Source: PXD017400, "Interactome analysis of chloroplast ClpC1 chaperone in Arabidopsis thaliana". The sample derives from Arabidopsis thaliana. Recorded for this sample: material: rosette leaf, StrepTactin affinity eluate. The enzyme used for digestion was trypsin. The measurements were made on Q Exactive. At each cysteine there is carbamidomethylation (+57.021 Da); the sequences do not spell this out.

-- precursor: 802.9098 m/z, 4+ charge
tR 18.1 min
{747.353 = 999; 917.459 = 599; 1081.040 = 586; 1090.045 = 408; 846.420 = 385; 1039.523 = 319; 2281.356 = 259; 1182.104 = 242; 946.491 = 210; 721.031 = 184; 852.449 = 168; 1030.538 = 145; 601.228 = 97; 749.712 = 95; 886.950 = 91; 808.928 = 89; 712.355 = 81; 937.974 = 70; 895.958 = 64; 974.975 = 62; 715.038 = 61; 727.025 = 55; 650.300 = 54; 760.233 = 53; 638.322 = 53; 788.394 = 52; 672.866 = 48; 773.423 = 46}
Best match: KPKPVVNHNTTQGSGASSTGETLAVPTEASDK, very likely, 90%
Error: +2.9 ppm; Matched intensity: 83%; Cleavages seen: 12 of 31; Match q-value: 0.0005; Measured neutral mass: 3207.610 Da; Cleavage: one end was not made by the enzyme; Residues whose order the peaks leave open: K1-Q12, G13-G15, G20-E21, T27-K32
Peak labels: {"650.300": "y6+", "672.866": "b12++", "727.025": "b22+++", "747.353": "y7+", "773.423": "b15++", "788.394": "b24+++", "808.928": "b16++", "846.420": "y8+", "852.449": "b17++", "886.950": "b18-H2O++", "895.958": "b18++", "917.459": "y9+", "937.974": "b19-NH3++", "946.491": "b19++", "1030.538": "y10+", "1039.523": "b21++", "1081.040": "b22-H2O++", "1090.045": "b22++", "1182.104": "b24++"}